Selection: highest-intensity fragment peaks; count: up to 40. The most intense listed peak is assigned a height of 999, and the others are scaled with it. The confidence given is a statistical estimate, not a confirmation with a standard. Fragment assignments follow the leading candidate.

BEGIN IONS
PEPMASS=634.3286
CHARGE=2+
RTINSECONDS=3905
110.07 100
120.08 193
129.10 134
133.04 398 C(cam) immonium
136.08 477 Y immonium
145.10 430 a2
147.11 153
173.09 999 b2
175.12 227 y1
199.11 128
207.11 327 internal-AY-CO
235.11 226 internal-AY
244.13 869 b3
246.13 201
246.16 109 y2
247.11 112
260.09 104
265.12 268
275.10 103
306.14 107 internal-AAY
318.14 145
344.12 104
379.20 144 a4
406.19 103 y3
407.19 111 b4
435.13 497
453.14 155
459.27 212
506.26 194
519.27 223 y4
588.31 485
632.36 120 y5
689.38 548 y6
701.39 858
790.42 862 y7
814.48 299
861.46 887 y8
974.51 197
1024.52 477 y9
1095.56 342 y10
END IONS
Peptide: TAAYATGLLC[Carbamidomethyl]AR - near certain
Formula: C54H90N16O17S | Calculated monoisotopic mass: 1266.6391 Da | Precursor mass error: +2.8 ppm | Explained intensity: 63% | Backbone bonds with an ion: 10 of 11 | Species: Phaffia rhodozyma | Neutral mass: 1266.643 Da | Order not shown by the fragments: T1-A2

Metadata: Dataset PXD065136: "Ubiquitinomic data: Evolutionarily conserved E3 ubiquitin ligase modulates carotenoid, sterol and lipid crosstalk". In terms of species, the sample is from Phaffia rhodozyma. The study asks how the E3 ubiquitin ligase PTR1 regulates carotenoid, sterol and lipid metabolism in the astaxanthin-producing yeast Xanthophyllomyces dendrorhous. Ubiquitinated peptides from wild-type strain CBS 6938 cells were compared with those from a PTR1-disrupted mutant. Sample conditions: strain: CBS 6938; genotype: wild type; material: cells; time: 12 h culture; extract: K-ε-GG ubiquitin remnant peptide enrichment. The protein sample was treated with trypsin for digestion. The mass spectrometer used was Q Exactive HF-X, with HCD as the fragmentation method.